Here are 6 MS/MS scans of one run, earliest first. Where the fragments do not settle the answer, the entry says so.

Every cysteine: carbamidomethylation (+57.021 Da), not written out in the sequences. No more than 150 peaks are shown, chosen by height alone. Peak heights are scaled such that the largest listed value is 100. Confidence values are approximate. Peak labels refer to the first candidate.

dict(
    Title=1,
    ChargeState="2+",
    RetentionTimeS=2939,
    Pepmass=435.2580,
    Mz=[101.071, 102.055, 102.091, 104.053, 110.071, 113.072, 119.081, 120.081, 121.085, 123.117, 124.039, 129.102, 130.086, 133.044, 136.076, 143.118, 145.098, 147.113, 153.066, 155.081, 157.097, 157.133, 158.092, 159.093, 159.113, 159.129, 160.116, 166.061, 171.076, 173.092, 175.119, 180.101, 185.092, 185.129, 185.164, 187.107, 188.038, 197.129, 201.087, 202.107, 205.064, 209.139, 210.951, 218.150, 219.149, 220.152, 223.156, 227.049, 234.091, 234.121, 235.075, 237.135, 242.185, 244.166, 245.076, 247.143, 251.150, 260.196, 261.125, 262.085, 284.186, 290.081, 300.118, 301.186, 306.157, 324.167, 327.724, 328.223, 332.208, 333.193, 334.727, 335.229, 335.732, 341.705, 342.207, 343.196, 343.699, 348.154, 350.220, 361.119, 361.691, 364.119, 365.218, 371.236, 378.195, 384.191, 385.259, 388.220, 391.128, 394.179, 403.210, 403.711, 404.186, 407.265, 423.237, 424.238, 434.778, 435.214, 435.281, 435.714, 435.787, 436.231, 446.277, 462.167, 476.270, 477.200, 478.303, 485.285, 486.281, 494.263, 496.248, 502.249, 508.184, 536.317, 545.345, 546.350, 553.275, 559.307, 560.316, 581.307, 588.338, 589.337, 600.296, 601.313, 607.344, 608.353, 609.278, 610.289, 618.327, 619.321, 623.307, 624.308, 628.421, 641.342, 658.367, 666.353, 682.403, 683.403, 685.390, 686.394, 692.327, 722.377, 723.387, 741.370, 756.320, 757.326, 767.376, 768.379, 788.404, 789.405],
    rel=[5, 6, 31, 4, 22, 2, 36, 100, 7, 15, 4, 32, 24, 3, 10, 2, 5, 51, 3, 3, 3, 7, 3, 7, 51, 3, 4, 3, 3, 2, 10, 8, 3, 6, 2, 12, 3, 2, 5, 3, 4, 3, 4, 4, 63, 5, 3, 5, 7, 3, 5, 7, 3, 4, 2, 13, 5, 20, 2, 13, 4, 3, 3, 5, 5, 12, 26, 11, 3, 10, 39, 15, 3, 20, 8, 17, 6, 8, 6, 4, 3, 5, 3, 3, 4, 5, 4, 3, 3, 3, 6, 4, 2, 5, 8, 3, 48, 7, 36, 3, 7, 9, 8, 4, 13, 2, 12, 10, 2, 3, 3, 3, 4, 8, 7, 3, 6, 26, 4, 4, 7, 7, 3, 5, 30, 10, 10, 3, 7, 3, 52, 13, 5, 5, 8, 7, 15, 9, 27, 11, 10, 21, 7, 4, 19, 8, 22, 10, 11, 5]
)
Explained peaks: 129.102 y1-H2O, 130.086 y1-NH3, 147.113 y1, 157.133 a2, 185.129 b2, 218.150 y2, 343.196 y7 2+, 343.699 y7 2+ isotope, 588.338 y6, 685.390 y7, 686.394 y7 isotope
Proposed sequence: LAPLADAAK
How sure: less likely, 25%
Also possible: SVHVIWK at M+1 - less likely, 25%; anything else - about even, 50%
The fragments do not clearly separate these candidates.
Likely co-fragmented peptide: TCEAFIK, 2+, precursor 434.71. Ions: 260.196 y2, 262.085 b2, 391.128 b3, 407.265 y3, 462.167 b4, 478.303 y4, 607.344 y5, 767.376 y6

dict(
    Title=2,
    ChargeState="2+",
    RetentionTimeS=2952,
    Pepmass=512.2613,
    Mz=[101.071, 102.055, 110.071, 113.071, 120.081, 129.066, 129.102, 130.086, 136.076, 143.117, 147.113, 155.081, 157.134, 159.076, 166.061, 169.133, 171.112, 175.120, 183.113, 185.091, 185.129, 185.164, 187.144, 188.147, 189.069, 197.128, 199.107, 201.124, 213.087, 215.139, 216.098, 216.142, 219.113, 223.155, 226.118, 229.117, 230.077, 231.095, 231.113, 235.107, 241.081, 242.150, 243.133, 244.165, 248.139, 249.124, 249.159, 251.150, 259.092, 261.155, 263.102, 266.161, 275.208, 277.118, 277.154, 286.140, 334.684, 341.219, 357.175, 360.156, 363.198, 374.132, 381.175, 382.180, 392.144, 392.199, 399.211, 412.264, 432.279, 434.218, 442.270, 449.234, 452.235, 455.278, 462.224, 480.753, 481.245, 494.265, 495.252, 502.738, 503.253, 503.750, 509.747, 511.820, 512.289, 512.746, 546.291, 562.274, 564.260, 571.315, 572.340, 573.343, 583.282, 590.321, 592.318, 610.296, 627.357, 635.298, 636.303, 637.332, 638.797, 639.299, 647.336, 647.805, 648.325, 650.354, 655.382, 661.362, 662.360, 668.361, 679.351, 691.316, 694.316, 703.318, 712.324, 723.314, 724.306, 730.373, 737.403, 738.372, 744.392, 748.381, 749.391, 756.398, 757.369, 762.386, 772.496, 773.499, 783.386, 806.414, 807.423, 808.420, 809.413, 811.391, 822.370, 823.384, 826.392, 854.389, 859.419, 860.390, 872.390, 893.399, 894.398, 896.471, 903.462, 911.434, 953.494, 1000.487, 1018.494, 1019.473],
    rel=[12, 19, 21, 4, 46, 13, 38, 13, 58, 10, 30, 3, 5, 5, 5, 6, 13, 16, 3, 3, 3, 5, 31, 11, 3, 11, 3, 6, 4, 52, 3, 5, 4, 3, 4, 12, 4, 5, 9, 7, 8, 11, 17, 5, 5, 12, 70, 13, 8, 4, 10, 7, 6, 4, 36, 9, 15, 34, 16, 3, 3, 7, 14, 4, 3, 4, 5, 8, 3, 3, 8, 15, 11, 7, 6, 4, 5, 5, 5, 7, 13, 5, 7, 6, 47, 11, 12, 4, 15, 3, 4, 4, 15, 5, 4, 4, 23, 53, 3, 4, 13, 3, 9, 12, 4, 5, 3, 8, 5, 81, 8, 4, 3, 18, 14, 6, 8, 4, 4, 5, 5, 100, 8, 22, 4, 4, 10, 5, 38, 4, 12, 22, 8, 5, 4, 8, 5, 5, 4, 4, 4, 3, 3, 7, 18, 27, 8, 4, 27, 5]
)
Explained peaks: 101.071 a1, 120.081 imm F, 129.102 y1-H2O, 130.086 y1-NH3, 147.113 y1, 248.139 a2, 261.155 y2, 360.156 b3-NH3, 503.253 precursor-H2O 2+, 503.750 precursor-H2O 2+ isotope, 546.291 y5, 647.336 y6, 730.373 y7-H2O, 748.381 y7, 749.391 y7 isotope, 860.390 b8-NH3
Proposed sequence: QFTTGDLNK
How sure: more likely than not, 65%
Also possible: anything else - less likely, 35%
Likely co-fragmented peptide: AGLDPETPPK, 2+, precursor 512.77. Ions: 129.066 b2, 242.150 b3, 244.165 y2, 341.219 y3, 357.175 b4, 442.270 y4, 668.361 y6, 783.386 y7, 896.471 y8, 953.494 y9

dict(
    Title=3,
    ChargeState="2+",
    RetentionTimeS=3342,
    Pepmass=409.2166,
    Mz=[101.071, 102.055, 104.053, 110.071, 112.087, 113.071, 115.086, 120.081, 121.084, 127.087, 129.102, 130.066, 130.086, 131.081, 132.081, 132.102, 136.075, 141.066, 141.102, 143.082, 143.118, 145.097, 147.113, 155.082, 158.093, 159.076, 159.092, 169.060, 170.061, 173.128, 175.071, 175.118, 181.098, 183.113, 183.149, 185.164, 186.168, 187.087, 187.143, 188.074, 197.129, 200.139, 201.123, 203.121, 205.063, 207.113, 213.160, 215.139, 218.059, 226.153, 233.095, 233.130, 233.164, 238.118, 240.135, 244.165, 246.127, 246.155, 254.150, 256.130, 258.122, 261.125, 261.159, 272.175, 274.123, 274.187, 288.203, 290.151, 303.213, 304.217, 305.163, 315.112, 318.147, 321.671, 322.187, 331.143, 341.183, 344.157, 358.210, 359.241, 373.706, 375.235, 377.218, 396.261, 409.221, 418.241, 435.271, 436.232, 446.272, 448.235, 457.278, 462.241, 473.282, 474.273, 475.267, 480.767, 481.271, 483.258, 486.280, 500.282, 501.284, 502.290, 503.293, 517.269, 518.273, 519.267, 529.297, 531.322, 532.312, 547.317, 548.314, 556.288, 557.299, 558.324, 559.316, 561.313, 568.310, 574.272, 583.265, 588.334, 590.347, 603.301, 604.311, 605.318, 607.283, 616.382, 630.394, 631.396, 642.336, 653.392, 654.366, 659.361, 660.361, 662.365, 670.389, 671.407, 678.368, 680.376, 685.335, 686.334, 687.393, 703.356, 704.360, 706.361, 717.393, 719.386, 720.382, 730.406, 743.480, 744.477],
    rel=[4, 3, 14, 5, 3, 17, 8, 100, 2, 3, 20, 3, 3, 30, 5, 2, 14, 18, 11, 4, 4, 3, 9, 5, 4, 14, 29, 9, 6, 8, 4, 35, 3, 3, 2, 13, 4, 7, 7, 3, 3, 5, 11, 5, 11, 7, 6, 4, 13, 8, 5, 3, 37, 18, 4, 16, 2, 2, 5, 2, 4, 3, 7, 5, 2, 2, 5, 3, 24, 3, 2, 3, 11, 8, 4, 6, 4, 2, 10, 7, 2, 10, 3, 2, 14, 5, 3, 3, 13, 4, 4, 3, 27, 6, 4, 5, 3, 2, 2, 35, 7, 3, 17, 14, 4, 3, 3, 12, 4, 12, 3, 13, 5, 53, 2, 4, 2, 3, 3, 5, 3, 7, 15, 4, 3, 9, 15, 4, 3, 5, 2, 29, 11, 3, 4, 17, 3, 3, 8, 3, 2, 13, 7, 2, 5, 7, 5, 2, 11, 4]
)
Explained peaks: 112.087 imm R-NH3, 131.081 a2, 141.066 b2-H2O, 158.093 y1-NH3, 159.076 b2, 159.092 imm W, 175.118 y1, 288.203 y2, 321.671 y5-NH3 2+, 359.241 y3, 409.221 precursor 2+, 473.282 y4, 642.336 y5-NH3, 659.361 y5, 660.361 y5 isotope
Proposed sequence: SAWNALR
How sure: more likely than not, 80%
Also possible: anything else - less likely, 20%

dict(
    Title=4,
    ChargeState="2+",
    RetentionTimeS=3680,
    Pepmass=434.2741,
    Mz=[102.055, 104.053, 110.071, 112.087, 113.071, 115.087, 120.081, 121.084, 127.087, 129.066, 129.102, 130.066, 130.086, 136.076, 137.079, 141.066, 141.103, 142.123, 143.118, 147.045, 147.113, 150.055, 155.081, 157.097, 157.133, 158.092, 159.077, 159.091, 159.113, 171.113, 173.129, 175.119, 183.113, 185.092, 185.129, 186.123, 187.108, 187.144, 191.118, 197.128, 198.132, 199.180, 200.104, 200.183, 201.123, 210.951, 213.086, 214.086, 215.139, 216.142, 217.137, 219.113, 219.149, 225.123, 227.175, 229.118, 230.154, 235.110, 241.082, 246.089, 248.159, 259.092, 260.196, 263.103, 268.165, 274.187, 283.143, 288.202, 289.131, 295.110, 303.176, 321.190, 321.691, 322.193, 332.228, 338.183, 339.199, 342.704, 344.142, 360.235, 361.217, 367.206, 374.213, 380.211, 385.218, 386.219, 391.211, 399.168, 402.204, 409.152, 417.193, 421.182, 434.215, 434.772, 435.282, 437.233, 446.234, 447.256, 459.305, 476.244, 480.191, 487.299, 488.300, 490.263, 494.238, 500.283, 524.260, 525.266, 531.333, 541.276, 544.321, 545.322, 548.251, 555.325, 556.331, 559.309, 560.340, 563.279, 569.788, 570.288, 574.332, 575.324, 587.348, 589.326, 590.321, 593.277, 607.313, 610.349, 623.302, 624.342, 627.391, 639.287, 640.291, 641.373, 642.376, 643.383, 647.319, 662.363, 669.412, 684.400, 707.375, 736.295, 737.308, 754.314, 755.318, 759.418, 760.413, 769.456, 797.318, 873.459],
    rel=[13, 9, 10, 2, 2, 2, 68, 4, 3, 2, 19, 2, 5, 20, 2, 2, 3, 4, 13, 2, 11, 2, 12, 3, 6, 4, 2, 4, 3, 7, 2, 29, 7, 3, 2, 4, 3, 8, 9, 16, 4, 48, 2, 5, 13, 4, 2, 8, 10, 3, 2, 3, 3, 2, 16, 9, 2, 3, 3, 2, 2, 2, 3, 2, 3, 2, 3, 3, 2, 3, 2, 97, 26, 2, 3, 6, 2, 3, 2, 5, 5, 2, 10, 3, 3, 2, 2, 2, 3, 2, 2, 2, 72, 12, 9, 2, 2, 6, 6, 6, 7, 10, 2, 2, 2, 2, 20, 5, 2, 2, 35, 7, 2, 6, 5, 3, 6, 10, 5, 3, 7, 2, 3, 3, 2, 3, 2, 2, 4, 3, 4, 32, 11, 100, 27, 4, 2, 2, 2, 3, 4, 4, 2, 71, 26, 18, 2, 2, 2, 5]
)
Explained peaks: 112.087 imm R-NH3, 158.092 y1-NH3, 175.119 y1, 199.180 a2, 200.183 a2 isotope, 227.175 b2, 268.165 int LPG, 303.176 y2, 321.190 y6 2+, 321.691 y6 2+ isotope, 322.193 y6 2+ 2nd isotope, 374.213 y3, 487.299 y4, 488.300 y4 isotope, 544.321 y5, 545.322 y5 isotope, 624.342 y6-NH3, 641.373 y6, 642.376 y6 isotope, 643.383 y6 2nd isotope
Proposed sequence: ILPGLAQR
How sure: more likely than not, 75%
Also possible: anything else - less likely, 25%
Likely co-fragmented peptide: FM[Oxidation]NAIM[Oxidation]LDGKK, 3+, precursor 433.88. Ions: 147.113 y1, 295.110 b2, 332.228 y3, 409.152 b3, 447.256 y4, 480.191 b4, 560.340 y5, 593.277 b5, 707.375 y6

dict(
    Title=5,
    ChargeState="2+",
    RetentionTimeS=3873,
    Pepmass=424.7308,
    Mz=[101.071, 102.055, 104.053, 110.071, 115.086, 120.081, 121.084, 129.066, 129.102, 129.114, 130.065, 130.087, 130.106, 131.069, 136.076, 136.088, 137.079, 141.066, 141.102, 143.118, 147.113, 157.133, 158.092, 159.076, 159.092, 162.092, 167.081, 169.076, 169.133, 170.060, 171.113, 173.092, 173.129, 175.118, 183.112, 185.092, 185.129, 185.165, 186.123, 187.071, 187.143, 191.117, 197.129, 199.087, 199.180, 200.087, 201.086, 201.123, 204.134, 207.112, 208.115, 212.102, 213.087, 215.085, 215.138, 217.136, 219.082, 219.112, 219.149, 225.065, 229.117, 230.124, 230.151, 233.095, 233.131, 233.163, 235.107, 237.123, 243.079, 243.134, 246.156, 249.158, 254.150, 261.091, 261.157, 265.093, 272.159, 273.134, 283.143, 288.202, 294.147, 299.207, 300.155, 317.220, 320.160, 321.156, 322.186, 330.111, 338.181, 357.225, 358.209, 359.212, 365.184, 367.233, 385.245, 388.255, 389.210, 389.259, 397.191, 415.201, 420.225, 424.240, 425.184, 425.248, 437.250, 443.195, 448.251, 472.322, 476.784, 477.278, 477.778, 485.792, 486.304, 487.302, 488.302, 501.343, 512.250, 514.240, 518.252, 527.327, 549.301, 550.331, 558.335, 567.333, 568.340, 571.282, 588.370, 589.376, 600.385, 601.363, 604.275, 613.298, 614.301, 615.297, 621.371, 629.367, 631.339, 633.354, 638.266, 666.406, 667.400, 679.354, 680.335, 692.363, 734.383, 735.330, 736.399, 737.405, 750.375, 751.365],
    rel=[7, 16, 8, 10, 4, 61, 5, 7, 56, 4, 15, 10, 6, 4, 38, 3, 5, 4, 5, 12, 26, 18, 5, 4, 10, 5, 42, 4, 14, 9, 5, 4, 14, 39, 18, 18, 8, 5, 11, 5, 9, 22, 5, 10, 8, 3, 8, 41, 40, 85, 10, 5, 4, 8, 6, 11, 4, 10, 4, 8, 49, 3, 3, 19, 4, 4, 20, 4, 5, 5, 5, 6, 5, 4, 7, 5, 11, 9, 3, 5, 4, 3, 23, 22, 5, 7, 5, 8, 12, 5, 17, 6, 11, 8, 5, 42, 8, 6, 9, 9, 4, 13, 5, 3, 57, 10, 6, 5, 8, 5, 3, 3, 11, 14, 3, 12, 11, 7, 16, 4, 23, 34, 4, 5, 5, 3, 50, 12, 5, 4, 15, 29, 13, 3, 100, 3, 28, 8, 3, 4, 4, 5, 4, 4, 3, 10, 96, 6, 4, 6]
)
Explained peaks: 102.055 a1, 104.053 imm M, 129.102 y1-H2O, 130.087 y1-NH3, 147.113 y1, 186.123 y2-H2O, 204.134 y2, 233.095 a2, 243.079 b2-H2O, 261.091 b2, 299.207 y3-H2O, 317.220 y3, 330.111 b3-H2O, 388.255 y4, 389.259 y4 isotope, 443.195 b4-H2O, 501.343 y5, 588.370 y6, 589.376 y6 isotope
Proposed sequence: EMSLALGK
How sure: highly likely, 95%
PTMs: none | Theoretical neutral mass: 847.4473 Da | Mass error: -0.3 ppm | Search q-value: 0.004 | Order not shown by the fragments: E1-M2
Likely co-fragmented peptide: LDAIVYR, 2+, precursor 425.24. Ions: 175.118 y1, 229.117 b2, 300.155 b3, 338.181 y2, 437.250 y3, 550.331 y4, 621.371 y5, 736.399 y6

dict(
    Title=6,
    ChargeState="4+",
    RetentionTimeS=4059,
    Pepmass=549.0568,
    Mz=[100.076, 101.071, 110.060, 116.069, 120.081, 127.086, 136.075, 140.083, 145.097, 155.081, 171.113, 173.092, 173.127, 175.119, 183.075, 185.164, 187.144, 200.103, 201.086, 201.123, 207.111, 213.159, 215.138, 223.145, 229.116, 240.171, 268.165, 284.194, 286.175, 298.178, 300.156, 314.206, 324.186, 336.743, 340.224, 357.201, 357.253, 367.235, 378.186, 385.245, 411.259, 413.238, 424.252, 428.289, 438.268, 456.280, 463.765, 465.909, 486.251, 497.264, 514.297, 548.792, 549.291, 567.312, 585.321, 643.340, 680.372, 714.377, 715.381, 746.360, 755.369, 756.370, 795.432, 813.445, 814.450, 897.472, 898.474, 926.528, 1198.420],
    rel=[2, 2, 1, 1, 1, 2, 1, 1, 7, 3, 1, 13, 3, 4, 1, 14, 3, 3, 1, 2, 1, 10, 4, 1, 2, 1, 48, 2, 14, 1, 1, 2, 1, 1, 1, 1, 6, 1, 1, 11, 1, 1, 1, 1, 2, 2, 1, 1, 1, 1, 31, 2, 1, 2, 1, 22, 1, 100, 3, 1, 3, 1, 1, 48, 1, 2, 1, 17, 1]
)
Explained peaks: none made
Proposed sequence: unidentified
A peptide near this m/z would explain some peaks: ATLVAEPLER, 2+, precursor 549.81. Ions: 173.092 b2, 175.119 y1, 286.175 b3, 385.245 b4, 456.280 b5, 514.297 y4, 585.321 b6, 643.340 y5, 714.377 y6, 813.445 y7, 926.528 y8

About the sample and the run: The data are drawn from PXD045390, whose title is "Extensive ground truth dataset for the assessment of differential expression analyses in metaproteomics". For digestion, trypsin was used. How were the spectra acquired? On Orbitrap Exploris 480, using HCD.